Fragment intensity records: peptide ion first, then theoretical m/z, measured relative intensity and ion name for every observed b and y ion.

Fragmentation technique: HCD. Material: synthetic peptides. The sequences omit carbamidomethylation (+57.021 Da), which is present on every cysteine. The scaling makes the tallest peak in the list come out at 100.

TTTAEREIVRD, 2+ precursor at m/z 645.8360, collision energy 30
134.045 2 y1
203.103 15 b2
290.146 7 y2
375.187 3 b4
389.214 7 y3
394.225 41 y6^2
494.265 3 y8^2
502.298 15 y4
544.788 7 y9^2
579.317 100 b10^2
595.312 5 y10^2
631.341 11 y5
660.331 7 b6
787.442 2 y6
789.374 11 b7
902.458 13 b8
1001.526 13 b9

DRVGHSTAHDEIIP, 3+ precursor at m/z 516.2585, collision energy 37
116.071 68 y1
229.155 3 y2
272.135 2 b2
283.146 3 b5^2
371.204 1 b3
377.186 1 b7^2
412.704 2 b8^2
428.225 1 b4
481.234 20 b9^2
538.747 90 b10^2
565.284 6 b5
603.268 100 b11^2
652.316 3 b6
659.810 7 b12^2
753.364 5 b7
824.401 15 b8
961.460 2 b9
1076.487 1 b10
1205.529 2 b11

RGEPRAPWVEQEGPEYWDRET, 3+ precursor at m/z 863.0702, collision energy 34
120.066 6 y1
214.130 6 b2
298.667 48 b5^2
334.185 12 b6^2
343.172 100 b3
405.209 89 y3
440.225 5 b4
475.751 11 b8^2
520.236 16 y4
525.286 13 b9^2
548.241 9 y8^2
589.807 60 b10^2
596.326 6 b5
653.836 22 b11^2
706.315 23 y5
718.357 59 b12^2
746.868 42 b13^2
795.395 7 b14^2
859.916 97 b15^2
869.379 45 y6
941.448 27 b16^2
998.421 8 y7
1034.487 12 b17^2
1092.001 61 b18^2
1095.474 25 y8
1123.019 44 y18^2
1152.496 64 y9
1216.051 11 y20^2
1281.538 20 y10
1409.597 17 y11
1538.639 13 y12
1920.840 7 y15

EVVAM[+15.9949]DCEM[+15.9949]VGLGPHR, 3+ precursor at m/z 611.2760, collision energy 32
175.119 29 y1
229.118 45 b2
233.630 8 y4^2
318.682 10 y6^2
328.187 4 b3
409.231 27 y3
441.734 3 y8^2
466.252 70 y4
579.336 39 y5
586.271 10 y10^2
636.358 100 y6
643.784 22 y11^2
717.302 34 y12^2
735.426 36 y7
752.821 38 y13^2
802.355 19 y14^2
882.461 15 y8
1011.504 11 y9
1171.535 4 y10
1286.562 14 y11

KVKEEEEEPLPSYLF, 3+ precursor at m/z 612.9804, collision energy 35
166.086 100 y1
228.171 4 b2
279.170 26 y2
356.266 1 b3
436.722 2 b7^2
442.234 1 y3
485.308 1 b4
501.243 4 b8^2
529.266 1 y4
549.769 20 b9^2
606.311 24 b10^2
614.351 2 b5
626.318 2 y5
654.838 3 b11^2
698.354 7 b12^2
743.393 2 b6
779.885 4 b13^2
805.385 9 y13^2
872.436 4 b7
1001.479 8 b8
1098.531 2 b9
1211.615 13 b10

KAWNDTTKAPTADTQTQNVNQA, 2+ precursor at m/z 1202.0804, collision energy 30
200.139 3 b2
218.114 9 y2
332.156 28 y3
386.219 13 b3
431.225 5 y4
500.262 4 b4
545.268 14 y5
615.289 40 b5
673.326 11 y6
716.336 13 b6
751.368 3 b14^2
774.374 14 y7
815.397 9 b15^2
817.384 27 b7
865.921 9 b16^2
902.433 5 y8
929.950 18 b17^2
945.479 60 b8
986.972 57 b18^2
1003.480 11 y9
1016.516 100 b9
1036.506 76 b19^2
1093.527 49 b20^2
1102.514 11 y20^2
1113.569 3 b10
1118.507 3 y10
1138.033 3 y21^2
1157.557 48 b21^2
1189.544 3 y11
1214.616 7 b11
1285.654 9 b12
1387.645 16 y13
1400.680 10 b13
1458.682 3 y14

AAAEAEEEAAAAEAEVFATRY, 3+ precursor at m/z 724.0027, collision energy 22
143.081 10 b2
182.081 49 y1
214.119 7 b3
338.182 19 y2
343.161 17 b4
378.706 7 y6^2
414.198 12 b5
439.230 29 y3
443.227 2 y7^2
478.745 4 y8^2
510.267 50 y4
543.241 58 b6
578.785 1 y10^2
657.336 100 y5
672.284 15 b7
685.341 3 y13^2
756.404 37 y6
801.326 16 b8
814.384 3 y15^2
872.363 29 b9
885.446 28 y7
943.400 36 b10
956.484 20 y8
994.963 6 b20^2
1014.437 36 b11
1085.475 29 b12
1156.563 5 y10
1214.517 12 b13
1285.554 4 b14
1298.638 2 y12
1414.597 9 b15
1513.665 3 b16
1660.734 1 b17

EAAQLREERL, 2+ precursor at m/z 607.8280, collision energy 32
132.102 10 y1
201.087 22 b2
288.203 24 y2
417.246 70 y3
542.281 100 b9^2
543.307 87 y9^2
546.288 21 y4
669.368 17 b6
798.410 94 b7
927.453 34 b8